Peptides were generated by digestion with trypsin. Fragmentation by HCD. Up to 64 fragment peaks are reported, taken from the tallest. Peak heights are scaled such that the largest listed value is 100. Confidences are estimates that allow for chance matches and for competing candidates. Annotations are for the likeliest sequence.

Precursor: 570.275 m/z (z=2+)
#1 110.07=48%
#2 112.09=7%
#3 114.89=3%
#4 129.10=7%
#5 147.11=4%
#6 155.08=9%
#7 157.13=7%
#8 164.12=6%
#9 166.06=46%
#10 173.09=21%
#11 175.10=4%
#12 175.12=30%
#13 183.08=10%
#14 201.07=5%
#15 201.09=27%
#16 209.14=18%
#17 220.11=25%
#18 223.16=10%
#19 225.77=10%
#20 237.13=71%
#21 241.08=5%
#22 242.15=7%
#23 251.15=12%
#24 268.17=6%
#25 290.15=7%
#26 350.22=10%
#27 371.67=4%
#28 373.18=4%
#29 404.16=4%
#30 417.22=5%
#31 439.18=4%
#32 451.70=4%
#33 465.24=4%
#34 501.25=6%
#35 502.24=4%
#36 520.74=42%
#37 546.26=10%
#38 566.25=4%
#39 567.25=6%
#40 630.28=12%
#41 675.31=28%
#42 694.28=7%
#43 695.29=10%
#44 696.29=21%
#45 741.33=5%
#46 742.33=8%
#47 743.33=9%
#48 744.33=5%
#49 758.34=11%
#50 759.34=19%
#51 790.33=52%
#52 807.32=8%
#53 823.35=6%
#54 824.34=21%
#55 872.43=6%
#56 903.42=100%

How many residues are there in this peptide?
Residue count: 9.

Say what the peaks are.
mz,ion
110.07,immonium H
112.09,immonium R-NH3
175.12,y1
209.14,a2
223.16,int. HL-CO
237.13,b2
251.15,int. HL
350.22,b3
417.22,y3
465.24,b4
520.74,y8^2
546.26,y4
675.31,y5
790.33,y6
903.42,y7

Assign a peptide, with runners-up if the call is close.
1. VHLDEENQR 0.99